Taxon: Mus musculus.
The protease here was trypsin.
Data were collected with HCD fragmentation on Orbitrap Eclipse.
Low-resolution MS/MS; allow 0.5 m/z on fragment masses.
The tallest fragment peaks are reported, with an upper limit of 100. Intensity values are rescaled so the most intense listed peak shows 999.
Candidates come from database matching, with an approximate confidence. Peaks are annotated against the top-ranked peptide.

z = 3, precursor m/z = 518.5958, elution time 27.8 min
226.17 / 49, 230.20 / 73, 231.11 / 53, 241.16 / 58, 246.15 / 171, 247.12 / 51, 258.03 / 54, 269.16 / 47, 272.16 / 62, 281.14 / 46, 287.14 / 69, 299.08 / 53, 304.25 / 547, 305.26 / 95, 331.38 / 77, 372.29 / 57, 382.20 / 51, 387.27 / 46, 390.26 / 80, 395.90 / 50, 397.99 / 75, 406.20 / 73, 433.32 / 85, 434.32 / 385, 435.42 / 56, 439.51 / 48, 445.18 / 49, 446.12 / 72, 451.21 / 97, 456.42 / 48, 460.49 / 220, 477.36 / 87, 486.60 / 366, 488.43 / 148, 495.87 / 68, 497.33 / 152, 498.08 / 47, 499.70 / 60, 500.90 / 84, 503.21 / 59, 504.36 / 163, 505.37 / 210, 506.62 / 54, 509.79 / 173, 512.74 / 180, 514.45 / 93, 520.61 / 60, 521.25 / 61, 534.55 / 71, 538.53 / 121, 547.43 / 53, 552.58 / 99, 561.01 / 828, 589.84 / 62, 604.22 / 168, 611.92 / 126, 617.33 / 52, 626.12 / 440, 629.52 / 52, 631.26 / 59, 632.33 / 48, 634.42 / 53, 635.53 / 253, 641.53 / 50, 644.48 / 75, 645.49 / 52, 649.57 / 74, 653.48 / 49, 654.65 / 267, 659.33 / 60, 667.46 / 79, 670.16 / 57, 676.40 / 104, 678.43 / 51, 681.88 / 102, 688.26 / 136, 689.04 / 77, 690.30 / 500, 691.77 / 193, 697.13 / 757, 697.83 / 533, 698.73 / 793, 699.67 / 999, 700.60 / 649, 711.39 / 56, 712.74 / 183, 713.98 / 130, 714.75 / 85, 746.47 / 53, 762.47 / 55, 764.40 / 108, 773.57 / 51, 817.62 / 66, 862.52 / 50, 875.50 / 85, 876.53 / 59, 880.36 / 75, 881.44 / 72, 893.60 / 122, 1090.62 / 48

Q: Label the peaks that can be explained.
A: 304.25 -> y2, 433.32 -> y3, 434.32 -> b1, 435.42 -> b1 isotope, 460.49 -> b5^2, 477.36 -> a2, 505.37 -> b2, 512.74 -> precursor-H2O^3, 552.58 -> b7-H2O^2 or y9-NH3^2, 561.01 -> y9^2, 626.12 -> b8^2, 635.53 -> y5, 690.30 -> b9^2, 764.40 -> y6, 893.60 -> y7

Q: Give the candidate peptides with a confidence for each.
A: [TMTpro]-EAREETTEER
Confidence: confident, 99%
Other candidates: none found

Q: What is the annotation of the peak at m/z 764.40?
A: Ion: y6. m/z: 764.40. Corresponds to the last 6 residues (ETTEER), charge 1+.

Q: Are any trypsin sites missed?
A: Count: 1. Location: after R3.

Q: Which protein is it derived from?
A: E3 ubiquitin-protein ligase RNF123 (Rnf123, Q5XPI3), residues 471 to 480.

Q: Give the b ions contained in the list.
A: b1, b2, b5, b8 and b9.